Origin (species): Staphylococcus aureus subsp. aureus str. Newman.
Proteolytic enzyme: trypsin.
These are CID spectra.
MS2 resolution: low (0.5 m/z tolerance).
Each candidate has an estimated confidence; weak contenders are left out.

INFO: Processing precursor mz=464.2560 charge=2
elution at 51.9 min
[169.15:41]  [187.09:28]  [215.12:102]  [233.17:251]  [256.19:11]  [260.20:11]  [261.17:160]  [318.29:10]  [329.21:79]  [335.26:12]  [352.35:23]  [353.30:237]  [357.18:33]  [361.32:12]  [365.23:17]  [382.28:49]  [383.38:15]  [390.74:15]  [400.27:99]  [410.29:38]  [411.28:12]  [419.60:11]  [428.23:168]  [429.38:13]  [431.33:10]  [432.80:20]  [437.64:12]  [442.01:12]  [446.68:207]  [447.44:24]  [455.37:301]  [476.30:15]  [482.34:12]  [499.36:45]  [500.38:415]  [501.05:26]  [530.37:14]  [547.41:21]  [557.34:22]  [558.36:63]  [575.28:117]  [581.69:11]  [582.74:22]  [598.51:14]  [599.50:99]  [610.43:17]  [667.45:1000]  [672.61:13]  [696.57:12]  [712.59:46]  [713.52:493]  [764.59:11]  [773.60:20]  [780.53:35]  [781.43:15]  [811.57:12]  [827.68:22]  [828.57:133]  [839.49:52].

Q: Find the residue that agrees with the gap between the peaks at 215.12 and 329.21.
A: The step is 114.09; asparagine (N) has residue mass 114.04 and matches it.

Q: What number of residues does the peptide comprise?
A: A total of 8 residues.

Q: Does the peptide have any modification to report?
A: Yes - a heavy SILAC label on K8.

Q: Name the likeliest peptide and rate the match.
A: VDNVFPTK(+8.01), very strong

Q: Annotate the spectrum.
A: 187.09 [a2], 215.12 [b2], 329.21 [b3], 353.30 [y3], 357.18 [y6++], 400.27 [a4], 410.29 [b4-H2O], 428.23 [b4], 429.38 [b4 13C], 455.37 [prec-H2O++], 500.38 [y4], 547.41 [a5], 557.34 [b5-H2O], 558.36 [b5-NH3], 575.28 [b5], 599.50 [y5], 713.52 [y6], 828.57 [y7]

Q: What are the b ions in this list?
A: b2, b3, b4 and b5.

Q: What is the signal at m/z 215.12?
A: At m/z 215.12 the ion is b2, which denotes the first 2 residues (VD), charge 1+.

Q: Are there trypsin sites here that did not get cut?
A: No missed cleavages.